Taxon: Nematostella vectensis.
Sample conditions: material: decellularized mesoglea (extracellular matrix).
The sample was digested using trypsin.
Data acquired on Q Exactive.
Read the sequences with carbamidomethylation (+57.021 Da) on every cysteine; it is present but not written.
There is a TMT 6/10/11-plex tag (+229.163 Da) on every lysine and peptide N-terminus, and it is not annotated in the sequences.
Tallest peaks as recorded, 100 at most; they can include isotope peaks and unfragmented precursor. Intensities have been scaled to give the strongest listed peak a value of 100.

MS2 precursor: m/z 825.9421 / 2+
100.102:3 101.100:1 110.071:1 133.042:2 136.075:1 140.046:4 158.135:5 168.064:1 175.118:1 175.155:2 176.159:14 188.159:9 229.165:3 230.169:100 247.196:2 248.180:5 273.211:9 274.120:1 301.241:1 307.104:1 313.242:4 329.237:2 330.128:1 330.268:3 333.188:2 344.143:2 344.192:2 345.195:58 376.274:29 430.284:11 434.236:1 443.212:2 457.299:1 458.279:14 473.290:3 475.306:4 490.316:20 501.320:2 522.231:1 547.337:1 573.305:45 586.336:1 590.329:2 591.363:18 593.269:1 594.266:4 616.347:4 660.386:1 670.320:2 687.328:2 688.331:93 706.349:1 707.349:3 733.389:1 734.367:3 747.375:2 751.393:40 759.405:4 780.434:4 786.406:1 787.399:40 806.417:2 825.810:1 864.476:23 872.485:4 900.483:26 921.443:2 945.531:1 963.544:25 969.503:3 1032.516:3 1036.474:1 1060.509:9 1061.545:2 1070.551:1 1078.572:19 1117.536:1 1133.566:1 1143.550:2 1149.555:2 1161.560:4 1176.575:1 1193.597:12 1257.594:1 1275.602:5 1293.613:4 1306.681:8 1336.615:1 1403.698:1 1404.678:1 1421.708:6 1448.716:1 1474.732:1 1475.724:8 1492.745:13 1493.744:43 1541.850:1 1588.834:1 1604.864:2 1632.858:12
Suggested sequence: DIDDVICTNK (confidence 0.99)
Error: -0.2 ppm; Matched intensity: 74%; Bond coverage: 9 of 9; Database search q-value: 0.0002; From protein: Laminin subunit beta-1 (NEMVEDRAFT_v1g187372, A7S9X8); Residues: 170-179; Observed mass: 1649.870 Da; Order not shown by the fragments: none
Peak annotations: 133.042 is imm C(cam); 230.169 is whole tag; 274.120 is internal-IC; 330.128 is internal-DDV; 344.143 is internal-IDD; 345.195 is b1; 376.274 is y1; 430.284 is a2; 443.212 is internal-IDDV; 458.279 is b2; 473.290 is y2-NH3; 490.316 is y2; 573.305 is b3; 591.363 is y3; 670.320 is b4-H2O; 688.331 is b4; 733.389 is y4-H2O; 734.367 is y4-NH3; 751.393 is y4; 759.405 is a5; 787.399 is b5; 864.476 is y5; 872.485 is a6; 900.483 is b6; 945.531 is y6-H2O; 963.544 is y6; 1032.516 is a7; 1060.509 is b7; 1061.545 is y7-NH3; 1078.572 is y7; 1133.566 is a8; 1143.550 is b8-H2O; 1161.560 is b8; 1176.575 is y8-NH3; 1193.597 is y8; 1257.594 is b9-H2O; 1275.602 is b9; 1306.681 is y9